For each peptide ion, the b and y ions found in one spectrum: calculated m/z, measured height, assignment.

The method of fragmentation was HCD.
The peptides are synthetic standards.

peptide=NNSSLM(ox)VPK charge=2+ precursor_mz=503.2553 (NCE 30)
- 147.113, 55 "y1"
- 229.093, 58 "b2"
- 244.166, 100 "y2"
- 302.180, 3 "y5 2+"
- 316.125, 13 "b3"
- 343.234, 27 "y3"
- 389.212, 4 "y7 2+"
- 490.269, 32 "y4"
- 603.353, 55 "y5"
- 690.385, 72 "y6"
- 777.417, 89 "y7"
- 891.460, 5 "y8"

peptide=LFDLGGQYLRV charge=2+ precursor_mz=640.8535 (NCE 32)
- 261.160, 19 "b2"
- 274.187, 7 "y2"
- 376.187, 55 "b3"
- 387.271, 4 "y3"
- 453.264, 2 "y8 2+"
- 489.271, 1 "b4"
- 550.335, 9 "y4"
- 678.393, 5 "y5"
- 735.415, 24 "y6"
- 792.436, 100 "y7"
- 905.520, 41 "y8"
- 1020.547, 90 "y9"
- 1167.616, 12 "y10"

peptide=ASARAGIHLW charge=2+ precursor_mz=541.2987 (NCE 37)
- 159.076, 2 "b2"
- 205.097, 23 "y1"
- 318.181, 14 "y2"
- 382.712, 63 "b8 2+"
- 386.215, 4 "b4"
- 439.254, 6 "b9 2+"
- 455.240, 3 "y3"
- 514.273, 8 "b6"
- 627.357, 100 "b7"
- 764.416, 41 "b8"
- 877.500, 2 "b9"

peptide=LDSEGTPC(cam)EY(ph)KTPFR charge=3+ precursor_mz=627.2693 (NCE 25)
- 175.119, 3 "y1"
- 229.118, 60 "b2"
- 316.150, 11 "b3"
- 419.240, 5 "y3"
- 520.288, 4 "y4"
- 639.273, 68 "y9 2+"
- 689.797, 14 "y10 2+"
- 718.307, 52 "y11 2+"
- 782.829, 4 "y12 2+"
- 826.345, 100 "y13 2+"
- 853.344, 4 "b14 2+"
- 883.858, 41 "y14 2+"